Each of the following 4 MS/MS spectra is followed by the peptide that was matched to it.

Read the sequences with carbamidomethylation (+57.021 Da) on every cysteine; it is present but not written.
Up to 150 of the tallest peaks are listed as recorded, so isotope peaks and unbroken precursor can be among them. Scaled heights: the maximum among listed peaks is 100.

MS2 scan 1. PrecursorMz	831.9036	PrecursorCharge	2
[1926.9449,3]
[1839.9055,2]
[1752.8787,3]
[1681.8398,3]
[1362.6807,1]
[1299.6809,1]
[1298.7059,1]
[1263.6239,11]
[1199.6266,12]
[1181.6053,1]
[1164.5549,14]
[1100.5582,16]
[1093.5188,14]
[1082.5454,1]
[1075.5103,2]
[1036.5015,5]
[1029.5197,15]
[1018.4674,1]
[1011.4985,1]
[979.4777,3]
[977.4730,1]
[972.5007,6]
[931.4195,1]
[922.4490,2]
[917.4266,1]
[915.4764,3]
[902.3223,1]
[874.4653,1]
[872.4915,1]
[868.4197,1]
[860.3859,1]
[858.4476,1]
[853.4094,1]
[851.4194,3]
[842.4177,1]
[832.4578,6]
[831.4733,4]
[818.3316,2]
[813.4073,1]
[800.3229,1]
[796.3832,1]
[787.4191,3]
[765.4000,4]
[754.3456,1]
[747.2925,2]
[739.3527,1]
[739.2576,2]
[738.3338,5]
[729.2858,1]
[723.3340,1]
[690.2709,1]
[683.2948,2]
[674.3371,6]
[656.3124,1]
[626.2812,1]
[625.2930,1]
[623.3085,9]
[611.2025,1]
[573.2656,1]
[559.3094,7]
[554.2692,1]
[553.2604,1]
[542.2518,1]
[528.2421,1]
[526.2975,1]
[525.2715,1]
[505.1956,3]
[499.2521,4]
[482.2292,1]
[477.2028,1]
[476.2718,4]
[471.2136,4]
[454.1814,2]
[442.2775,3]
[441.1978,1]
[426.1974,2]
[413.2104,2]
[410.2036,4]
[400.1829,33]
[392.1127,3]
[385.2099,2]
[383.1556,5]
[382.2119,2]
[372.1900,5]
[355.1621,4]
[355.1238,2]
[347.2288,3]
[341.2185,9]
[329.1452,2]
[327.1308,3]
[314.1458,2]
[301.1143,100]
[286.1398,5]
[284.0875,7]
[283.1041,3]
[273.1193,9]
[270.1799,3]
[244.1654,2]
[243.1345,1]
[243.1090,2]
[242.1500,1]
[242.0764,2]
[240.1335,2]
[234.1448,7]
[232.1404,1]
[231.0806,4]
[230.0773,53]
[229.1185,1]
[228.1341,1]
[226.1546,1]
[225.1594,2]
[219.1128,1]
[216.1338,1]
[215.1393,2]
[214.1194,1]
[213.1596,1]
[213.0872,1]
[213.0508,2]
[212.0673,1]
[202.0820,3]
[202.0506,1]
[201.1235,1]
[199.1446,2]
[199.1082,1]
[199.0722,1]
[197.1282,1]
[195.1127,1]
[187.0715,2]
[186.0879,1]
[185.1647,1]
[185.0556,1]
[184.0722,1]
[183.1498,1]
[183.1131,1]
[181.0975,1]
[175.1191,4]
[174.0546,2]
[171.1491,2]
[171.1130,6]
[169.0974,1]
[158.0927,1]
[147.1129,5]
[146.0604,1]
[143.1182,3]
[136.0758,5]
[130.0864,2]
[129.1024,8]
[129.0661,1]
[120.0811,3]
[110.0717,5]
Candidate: NDAVVAGGGAIDM[+15.9949]EISK
Confidence: very high, 99%
Backbone bonds with an ion: 15 of 16
Precursor neutral mass: 1661.793 Da
Interpreted peaks:
147.1129,y1
234.1448,y2
347.2288,y3
476.2718,y4
623.3085,y5
738.3338,y6
851.4194,y7
922.4490,y8
979.4777,y9
1036.5015,y10
1093.5188,y11
1164.5549,y12
1263.6239,y13
230.0773,b2
301.1143,b3
400.1829,b4
499.2521,b5
129.1024,y1-H2O
130.0864,y1-NH3
216.1338,y2-H2O
559.3094,y5-CH4SO
674.3371,y6-CH4SO
787.4191,y7-CH4SO
915.4764,y9-CH4SO
972.5007,y10-CH4SO
1029.5197,y11-CH4SO
1075.5103,y11-H2O
1100.5582,y12-CH4SO
1199.6266,y13-CH4SO
212.0673,b2-H2O
213.0508,b2-NH3
283.1041,b3-H2O
284.0875,b3-NH3
383.1556,b4-NH3
482.2292,b5-NH3
553.2604,b6-NH3
202.0820,a2
273.1193,a3
372.1900,a4
129.0661,internal AG
143.1182,internal AV-CO
171.1130,internal AV
171.1491,internal VV-CO
183.1131,internal IS-H2O
186.0879,internal AGG
187.0715,internal DA
199.1446,internal VV
201.1235,internal IS
215.1393,internal EI-CO
228.1341,internal VAG
229.1185,internal ID
242.1500,internal GAI
243.1090,internal AGGG
243.1345,internal EI
270.1799,internal AVV
286.1398,internal DAV
341.2185,internal AVVA
385.2099,internal DAVV
392.1127,internal DM[+15.9949]E
477.2028,internal M[+15.9949]EIS
505.1956,internal IDM[+15.9949]E
231.0806,b2 13C

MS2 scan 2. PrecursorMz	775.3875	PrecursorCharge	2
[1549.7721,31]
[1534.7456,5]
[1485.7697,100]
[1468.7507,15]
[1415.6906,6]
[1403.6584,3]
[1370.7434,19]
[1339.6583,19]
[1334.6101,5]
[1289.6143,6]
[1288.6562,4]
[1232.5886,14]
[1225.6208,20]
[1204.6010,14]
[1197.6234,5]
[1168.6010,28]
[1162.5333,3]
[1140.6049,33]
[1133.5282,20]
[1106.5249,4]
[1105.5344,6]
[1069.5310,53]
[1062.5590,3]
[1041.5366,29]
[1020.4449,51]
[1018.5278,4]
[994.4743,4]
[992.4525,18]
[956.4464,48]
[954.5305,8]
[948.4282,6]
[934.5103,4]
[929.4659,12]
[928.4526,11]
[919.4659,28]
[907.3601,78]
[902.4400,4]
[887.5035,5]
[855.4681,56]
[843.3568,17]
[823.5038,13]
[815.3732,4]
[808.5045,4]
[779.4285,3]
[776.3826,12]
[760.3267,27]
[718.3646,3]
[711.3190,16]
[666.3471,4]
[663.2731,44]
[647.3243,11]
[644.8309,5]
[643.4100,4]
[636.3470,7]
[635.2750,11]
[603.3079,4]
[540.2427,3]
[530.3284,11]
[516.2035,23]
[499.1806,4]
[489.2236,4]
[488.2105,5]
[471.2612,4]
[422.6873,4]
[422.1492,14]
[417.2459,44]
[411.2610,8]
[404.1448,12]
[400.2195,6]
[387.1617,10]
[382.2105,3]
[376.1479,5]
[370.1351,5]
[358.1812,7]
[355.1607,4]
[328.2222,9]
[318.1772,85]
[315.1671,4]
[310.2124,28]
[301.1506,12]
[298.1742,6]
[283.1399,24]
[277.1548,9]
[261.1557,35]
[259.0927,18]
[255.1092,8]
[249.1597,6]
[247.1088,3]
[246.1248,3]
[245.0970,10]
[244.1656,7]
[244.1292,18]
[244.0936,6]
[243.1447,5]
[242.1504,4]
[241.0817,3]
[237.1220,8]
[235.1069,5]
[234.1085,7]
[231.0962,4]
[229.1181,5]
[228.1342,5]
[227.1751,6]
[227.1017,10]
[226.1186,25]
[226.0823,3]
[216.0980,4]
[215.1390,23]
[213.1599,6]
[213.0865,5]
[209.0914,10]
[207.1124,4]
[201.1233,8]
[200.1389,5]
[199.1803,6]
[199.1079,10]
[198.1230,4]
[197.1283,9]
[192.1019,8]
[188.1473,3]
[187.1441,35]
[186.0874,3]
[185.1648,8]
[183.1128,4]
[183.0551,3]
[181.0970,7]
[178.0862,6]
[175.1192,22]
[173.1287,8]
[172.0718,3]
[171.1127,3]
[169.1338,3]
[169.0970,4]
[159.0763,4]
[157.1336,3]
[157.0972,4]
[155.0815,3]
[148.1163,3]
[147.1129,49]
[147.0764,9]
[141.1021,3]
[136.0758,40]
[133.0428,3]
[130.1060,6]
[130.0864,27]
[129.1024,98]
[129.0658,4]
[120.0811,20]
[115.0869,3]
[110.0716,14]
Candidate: DRDEFPM[+15.9949]LLVGNK
Confidence: very high, 99%
Backbone bonds with an ion: 10 of 12
Precursor neutral mass: 1548.760 Da
Interpreted peaks:
147.1129,y1
261.1557,y2
318.1772,y3
417.2459,y4
530.3284,y5
643.4100,y6
887.5035,y8
387.1617,b3
516.2035,b4
663.2731,b5
760.3267,b6
907.3601,b7
1020.4449,b8
1133.5282,b9
1232.5886,b10
1289.6143,b11
1403.6584,b12
129.1024,y1-H2O
130.0864,y1-NH3
243.1447,y2-H2O
244.1292,y2-NH3
301.1506,y3-NH3
400.2195,y4-NH3
823.5038,y8-CH4SO
1370.7434,y12-CH4SO
255.1092,b2-NH3
370.1351,b3-NH3
499.1806,b4-NH3
843.3568,b7-CH4SO
956.4464,b8-CH4SO
1069.5310,b9-CH4SO
1168.6010,b10-CH4SO
1225.6208,b11-CH4SO
1339.6583,b12-CH4SO
488.2105,a4
635.2750,a5
992.4525,a8
1105.5344,a9
1204.6010,a10
1549.7721,p
358.1812,internal PM[+15.9949]L
471.2612,internal PM[+15.9949]LL
120.0811,F immonium
130.1060,y1-H2O 13C
148.1163,y1 13C

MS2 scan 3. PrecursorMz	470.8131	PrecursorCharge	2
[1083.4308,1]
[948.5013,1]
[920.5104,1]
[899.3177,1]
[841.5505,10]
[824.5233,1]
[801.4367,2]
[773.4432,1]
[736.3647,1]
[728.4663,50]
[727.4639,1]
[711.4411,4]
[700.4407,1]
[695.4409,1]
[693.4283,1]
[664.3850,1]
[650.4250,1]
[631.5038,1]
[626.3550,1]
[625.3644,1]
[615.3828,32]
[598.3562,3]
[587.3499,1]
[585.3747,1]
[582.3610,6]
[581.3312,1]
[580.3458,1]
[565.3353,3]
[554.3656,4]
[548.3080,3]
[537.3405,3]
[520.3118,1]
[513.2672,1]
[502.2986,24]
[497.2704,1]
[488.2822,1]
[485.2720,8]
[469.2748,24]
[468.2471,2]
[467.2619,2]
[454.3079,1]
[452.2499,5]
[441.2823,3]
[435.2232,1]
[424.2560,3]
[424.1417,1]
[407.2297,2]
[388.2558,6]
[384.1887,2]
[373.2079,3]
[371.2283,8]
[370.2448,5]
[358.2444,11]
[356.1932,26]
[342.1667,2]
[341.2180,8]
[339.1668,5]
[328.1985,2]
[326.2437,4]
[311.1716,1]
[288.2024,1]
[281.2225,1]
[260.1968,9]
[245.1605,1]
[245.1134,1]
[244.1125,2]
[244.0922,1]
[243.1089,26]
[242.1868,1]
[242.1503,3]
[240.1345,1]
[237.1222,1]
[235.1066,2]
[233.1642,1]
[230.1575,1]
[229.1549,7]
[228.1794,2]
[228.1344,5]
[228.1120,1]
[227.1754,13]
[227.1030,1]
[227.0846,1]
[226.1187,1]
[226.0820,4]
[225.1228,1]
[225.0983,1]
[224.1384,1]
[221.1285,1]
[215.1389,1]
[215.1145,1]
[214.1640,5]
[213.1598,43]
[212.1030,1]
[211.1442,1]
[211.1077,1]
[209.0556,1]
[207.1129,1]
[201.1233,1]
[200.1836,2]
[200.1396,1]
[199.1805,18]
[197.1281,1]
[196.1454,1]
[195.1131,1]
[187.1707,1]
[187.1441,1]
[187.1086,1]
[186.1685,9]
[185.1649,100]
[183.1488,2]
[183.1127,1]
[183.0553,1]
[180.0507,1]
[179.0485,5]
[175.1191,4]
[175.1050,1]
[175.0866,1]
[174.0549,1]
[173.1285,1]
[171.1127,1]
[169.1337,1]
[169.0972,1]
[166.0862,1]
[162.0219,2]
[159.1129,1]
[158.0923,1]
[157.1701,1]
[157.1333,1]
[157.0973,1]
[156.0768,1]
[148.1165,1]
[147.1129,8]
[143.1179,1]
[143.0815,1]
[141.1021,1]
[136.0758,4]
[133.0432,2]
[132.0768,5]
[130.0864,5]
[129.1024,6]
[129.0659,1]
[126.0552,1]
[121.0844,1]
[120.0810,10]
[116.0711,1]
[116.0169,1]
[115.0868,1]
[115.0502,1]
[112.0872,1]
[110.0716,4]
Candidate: VLLLNQIK
Confidence: very high, 99%
Backbone bonds with an ion: 7 of 7
Species: Spodoptera frugiperda
Precursor neutral mass: 939.612 Da
Interpreted peaks:
147.1129,y1
260.1968,y2
388.2558,y3
502.2986,y4
615.3828,y5
728.4663,y6
841.5505,y7
213.1598,b2
326.2437,b3
129.1024,y1-H2O
130.0864,y1-NH3
242.1868,y2-H2O
370.2448,y3-H2O
371.2283,y3-NH3
485.2720,y4-NH3
598.3562,y5-NH3
711.4411,y6-NH3
824.5233,y7-NH3
185.1649,a2
199.1805,internal LL-CO
200.1396,internal LN-CO
215.1145,internal NQ-CO
227.1754,internal LL
228.1344,internal LN
242.1503,internal QI
243.1089,internal NQ
341.2180,internal LLN
356.1932,internal LNQ
469.2748,internal LLNQ
148.1165,y1 13C
186.1685,a2 13C
187.1707,a2 13C2
200.1836,internal LL-CO 13C
214.1640,b2 13C
228.1794,internal LL 13C
244.1125,internal NQ 13C
245.1134,internal NQ 13C2

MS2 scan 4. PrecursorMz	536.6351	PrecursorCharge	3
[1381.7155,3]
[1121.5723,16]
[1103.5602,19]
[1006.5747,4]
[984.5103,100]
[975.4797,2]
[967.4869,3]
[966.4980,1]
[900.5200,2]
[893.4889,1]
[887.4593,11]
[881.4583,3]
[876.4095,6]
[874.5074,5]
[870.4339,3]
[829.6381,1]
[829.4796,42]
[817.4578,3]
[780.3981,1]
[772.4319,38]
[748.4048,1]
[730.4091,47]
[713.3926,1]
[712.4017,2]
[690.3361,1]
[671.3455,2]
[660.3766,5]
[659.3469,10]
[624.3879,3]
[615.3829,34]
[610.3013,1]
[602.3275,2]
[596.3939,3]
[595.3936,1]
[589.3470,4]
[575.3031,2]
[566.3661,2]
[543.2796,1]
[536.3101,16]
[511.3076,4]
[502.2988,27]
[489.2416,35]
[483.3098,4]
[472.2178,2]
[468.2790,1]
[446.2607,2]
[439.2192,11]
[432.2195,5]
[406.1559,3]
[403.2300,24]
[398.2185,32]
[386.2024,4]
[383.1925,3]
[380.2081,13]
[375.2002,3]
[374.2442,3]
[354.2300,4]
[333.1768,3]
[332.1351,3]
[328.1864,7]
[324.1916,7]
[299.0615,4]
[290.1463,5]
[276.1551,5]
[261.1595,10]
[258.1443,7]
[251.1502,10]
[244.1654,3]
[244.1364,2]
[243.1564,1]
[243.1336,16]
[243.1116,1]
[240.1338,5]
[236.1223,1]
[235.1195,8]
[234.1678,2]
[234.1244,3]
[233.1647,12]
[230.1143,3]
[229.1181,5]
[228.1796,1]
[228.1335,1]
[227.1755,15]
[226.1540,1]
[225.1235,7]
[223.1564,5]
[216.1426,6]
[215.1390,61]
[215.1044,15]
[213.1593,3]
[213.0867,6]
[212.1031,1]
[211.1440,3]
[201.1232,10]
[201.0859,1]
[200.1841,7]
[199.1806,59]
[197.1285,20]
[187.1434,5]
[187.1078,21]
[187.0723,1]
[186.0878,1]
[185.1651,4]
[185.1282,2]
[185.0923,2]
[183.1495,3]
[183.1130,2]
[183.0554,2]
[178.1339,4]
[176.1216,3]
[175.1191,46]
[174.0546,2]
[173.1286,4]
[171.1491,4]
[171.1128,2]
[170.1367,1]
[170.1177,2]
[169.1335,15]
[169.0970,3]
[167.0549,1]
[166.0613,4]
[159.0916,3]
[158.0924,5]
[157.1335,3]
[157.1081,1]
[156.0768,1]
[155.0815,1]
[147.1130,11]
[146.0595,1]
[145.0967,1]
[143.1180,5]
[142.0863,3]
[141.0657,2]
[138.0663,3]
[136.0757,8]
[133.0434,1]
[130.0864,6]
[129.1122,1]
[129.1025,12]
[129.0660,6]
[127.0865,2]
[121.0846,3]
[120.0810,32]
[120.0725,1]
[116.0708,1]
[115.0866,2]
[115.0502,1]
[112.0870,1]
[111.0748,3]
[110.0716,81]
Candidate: IIFLHPDLGIGGAER
Confidence: very high, 99%
Backbone bonds with an ion: 12 of 14
Precursor neutral mass: 1606.883 Da
Interpreted peaks:
175.1191,y1
375.2002,y3
432.2195,y4
489.2416,y5
602.3275,y6
659.3469,y7
772.4319,y8
887.4593,y9
984.5103,y10
1121.5723,y11
1381.7155,y13
227.1755,b2
374.2442,b3
624.3879,b5
1006.5747,b9
157.1081,y1-H2O
158.0924,y1-NH3
472.2178,y5-NH3
870.4339,y9-NH3
966.4980,y10-H2O
967.4869,y10-NH3
1103.5602,y11-H2O
199.1806,a2
596.3939,a5
115.0502,internal GG
129.0660,internal GA
143.1180,internal LG-CO
171.1128,internal LG
185.0923,internal PD-CO
186.0878,internal GGA
201.0859,internal AE
201.1232,internal DL-CO
213.0867,internal PD
223.1564,internal LH-CO
228.1335,internal GIG
229.1181,internal DL
233.1647,internal IF-CO
235.1195,internal HP
251.1502,internal LH
261.1595,internal IF
383.1925,internal PDLG
398.2185,internal FLH
110.0716,H immonium
112.0870,R-NH3 immonium
120.0810,F immonium
129.1122,R immonium
111.0748,H immonium 13C
121.0846,F immonium 13C
176.1216,y1 13C
200.1841,a2 13C
228.1796,b2 13C
234.1678,internal IF-CO 13C
236.1223,internal HP 13C

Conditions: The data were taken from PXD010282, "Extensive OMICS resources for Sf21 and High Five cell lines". The study's record names Spodoptera frugiperda and Trichoplusia ni. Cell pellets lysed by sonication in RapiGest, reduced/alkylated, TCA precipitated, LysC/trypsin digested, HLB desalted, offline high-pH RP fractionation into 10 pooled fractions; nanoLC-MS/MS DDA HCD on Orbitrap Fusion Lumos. The protease used was trypsin. Charge deconvolution was applied to those fragments whose charge was readable.